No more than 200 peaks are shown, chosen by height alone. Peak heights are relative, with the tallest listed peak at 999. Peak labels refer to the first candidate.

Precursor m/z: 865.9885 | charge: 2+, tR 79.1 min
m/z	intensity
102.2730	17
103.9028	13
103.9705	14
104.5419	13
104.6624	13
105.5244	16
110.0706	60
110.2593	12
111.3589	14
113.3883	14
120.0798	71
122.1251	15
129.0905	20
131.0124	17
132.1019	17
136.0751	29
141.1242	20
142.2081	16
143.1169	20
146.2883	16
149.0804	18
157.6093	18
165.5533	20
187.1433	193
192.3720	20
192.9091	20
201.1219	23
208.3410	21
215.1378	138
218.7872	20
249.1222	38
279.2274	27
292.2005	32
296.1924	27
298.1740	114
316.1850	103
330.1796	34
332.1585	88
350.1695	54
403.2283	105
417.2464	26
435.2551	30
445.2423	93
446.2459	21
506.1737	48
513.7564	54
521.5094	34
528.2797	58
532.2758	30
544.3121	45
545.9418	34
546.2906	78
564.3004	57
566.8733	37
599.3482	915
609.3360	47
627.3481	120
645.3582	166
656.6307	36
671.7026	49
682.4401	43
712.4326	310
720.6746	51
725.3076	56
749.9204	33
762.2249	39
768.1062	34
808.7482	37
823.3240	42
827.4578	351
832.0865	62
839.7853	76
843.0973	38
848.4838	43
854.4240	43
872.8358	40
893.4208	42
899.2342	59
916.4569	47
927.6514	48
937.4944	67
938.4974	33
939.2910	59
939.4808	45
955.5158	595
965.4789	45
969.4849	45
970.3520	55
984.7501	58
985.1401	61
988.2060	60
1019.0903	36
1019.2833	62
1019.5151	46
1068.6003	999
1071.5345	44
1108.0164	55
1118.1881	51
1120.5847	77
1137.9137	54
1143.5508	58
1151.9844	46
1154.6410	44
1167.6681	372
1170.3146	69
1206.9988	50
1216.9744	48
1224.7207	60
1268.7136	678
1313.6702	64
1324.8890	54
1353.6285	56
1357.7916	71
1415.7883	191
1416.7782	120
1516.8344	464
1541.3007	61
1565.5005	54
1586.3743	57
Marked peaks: 132.1019 y1 +L | 403.2283 y3 +RD | 599.3482 y5 +PV | 712.4326 y6 +I | 827.4578 y7 +D | 955.5158 y8 +Q | 1068.6003 y9 +L | 1167.6681 y10 +V | 1268.7136 y11 +T | 1415.7883 y12 +F | 1516.8344 y13 +T | 215.1378 b2 +TL | 316.1850 b3 +T | 564.3004 b5 +FT | 749.9204 y13-18^2+ | 298.1740 b3-18 | 445.2423 b4-18 | 546.2906 b5-18 | 645.3582 b6-18 | 187.1433 a2 | 201.1219 internal TV | 249.1222 internal TF | 332.1585 internal TFT-18 | 350.1695 internal TFT | 120.0798 Imm-F | 446.2459 b4-18 13C
Sequences that fit:
#1 TLTFTVLQDIPVRDL	99%
Modifications: none
Theoretical neutral mass: 1729.9614 Da
Mass error: +0.6 ppm
Explained intensity: 62%
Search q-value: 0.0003
Observed mass: 1729.962 Da

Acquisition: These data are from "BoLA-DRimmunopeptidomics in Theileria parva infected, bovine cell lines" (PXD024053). The analysed material came from Bos taurus. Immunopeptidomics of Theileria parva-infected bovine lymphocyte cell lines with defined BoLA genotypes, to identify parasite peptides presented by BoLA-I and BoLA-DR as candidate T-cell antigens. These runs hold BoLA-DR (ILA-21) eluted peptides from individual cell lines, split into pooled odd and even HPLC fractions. Digestion: none; peptides measured without protease treatment.